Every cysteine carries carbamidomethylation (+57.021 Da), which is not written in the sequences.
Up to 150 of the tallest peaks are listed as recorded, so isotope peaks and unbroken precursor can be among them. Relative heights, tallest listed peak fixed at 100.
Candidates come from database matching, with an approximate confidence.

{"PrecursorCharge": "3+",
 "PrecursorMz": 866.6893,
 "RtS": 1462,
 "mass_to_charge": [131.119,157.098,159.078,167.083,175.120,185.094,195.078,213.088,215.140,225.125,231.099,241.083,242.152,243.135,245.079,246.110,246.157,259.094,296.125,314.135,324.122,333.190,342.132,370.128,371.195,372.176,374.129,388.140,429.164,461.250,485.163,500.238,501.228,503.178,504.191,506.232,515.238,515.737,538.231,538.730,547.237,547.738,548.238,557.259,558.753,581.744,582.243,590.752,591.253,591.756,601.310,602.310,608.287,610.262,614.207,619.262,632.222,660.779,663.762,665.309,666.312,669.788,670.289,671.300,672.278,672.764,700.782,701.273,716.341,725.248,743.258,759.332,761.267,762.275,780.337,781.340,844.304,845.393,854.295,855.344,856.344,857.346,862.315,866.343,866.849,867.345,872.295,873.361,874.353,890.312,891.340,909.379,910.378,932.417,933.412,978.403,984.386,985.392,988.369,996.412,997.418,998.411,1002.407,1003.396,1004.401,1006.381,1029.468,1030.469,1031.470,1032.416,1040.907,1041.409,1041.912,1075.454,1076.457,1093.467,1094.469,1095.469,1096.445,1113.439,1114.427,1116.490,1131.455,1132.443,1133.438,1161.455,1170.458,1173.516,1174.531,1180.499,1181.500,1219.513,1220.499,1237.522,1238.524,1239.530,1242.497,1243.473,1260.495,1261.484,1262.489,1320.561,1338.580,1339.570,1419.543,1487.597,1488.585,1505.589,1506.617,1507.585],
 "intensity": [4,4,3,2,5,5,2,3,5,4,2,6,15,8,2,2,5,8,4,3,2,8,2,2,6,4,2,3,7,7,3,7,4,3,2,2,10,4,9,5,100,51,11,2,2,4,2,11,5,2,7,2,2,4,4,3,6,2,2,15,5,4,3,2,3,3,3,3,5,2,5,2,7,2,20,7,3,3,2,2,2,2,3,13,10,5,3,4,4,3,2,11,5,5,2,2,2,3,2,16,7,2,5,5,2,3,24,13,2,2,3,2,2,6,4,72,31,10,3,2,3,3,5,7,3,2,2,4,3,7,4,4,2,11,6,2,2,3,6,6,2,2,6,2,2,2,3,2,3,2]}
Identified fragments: [(175.120, "y1"), (246.157, "y2"), (333.190, "y3"), (461.250, "y4"), (608.287, "y5"), (665.309, "y6"), (780.337, "y7"), (909.379, "y8"), (996.412, "y9"), (1093.467, "y10"), (547.237, "y10++"), (1180.499, "y11"), (590.752, "y11++"), (1237.522, "y12"), (619.262, "y12++"), (1338.580, "y13"), (669.788, "y13++"), (242.152, "b2"), (371.195, "b3"), (500.238, "b4"), (557.259, "b5"), (671.300, "b7"), (873.361, "b9"), (1002.407, "b10"), (1131.455, "b11"), (1260.495, "b12"), (1505.589, "b15"), (601.310, "y6-CH4SO"), (716.341, "y7-CH4SO"), (932.417, "y9-CH4SO"), (978.403, "y9-H2O"), (1029.468, "y10-CH4SO"), (1075.454, "y10-H2O"), (515.238, "y10-CH4SO++"), (538.231, "y10-H2O++"), (558.753, "y11-CH4SO++"), (581.744, "y11-H2O++"), (1173.516, "y12-CH4SO"), (1219.513, "y12-H2O"), (1220.499, "y12-NH3"), (610.262, "y12-H2O++"), (1320.561, "y13-H2O"), (660.779, "y13-H2O++"), (1040.907, "y21-H2O++"), (225.125, "b2-NH3"), (1113.439, "b11-H2O"), (1243.473, "b12-NH3"), (1487.597, "b15-H2O"), (157.098, "int SP-CO"), (159.078, "int TG"), (167.083, "int SP-H2O"), (185.094, "int SP"), (213.088, "int ET-H2O"), (231.099, "int ET"), (241.083, "int EE-H2O"), (245.079, "int DE"), (246.110, "int TGS"), (259.094, "int EE"), (296.125, "int PSE-H2O"), (314.135, "int PSE"), (370.128, "int EEE-H2O"), (388.140, "int EEE"), (429.164, "int PSED"), (515.737, "y10-CH4SO++ isotope"), (538.730, "y10-H2O++ isotope"), (547.738, "y10++ isotope"), (548.238, "y10++ 2nd isotope"), (582.243, "y11-H2O++ isotope"), (591.253, "y11++ isotope"), (591.756, "y11++ 2nd isotope"), (602.310, "y6-CH4SO isotope"), (666.312, "y6 isotope"), (670.289, "y13++ isotope"), (781.340, "y7 isotope"), (910.378, "y8 isotope"), (997.418, "y9 isotope"), (1030.469, "y10-CH4SO isotope"), (1031.470, "y10-CH4SO 2nd isotope"), (1041.409, "y21-H2O++ isotope"), (1041.912, "y21-H2O++ 2nd isotope"), (1076.457, "y10-H2O isotope"), (1094.469, "y10 isotope"), (1095.469, "y10 2nd isotope"), (1181.500, "y11 isotope"), (1238.524, "y12 isotope"), (1239.530, "y12 2nd isotope")]
Putative peptide: LQEEGGGSDEEETGSPSEDGM(ox)QSAR (very strong, 99%)
Mods: oxidation on M21
Theoretical neutral mass: 2597.0307 Da
Mass error: +5.9 ppm
Explained intensity: 77%
Cleavages seen: 21 of 24
Protein match: Periodic tryptophan protein 1 homolog (PWP1, Q13610)
Protein positions: 43-67

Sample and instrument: The sample is from Homo sapiens. Digestion was done with trypsin. Fragmentation = HCD.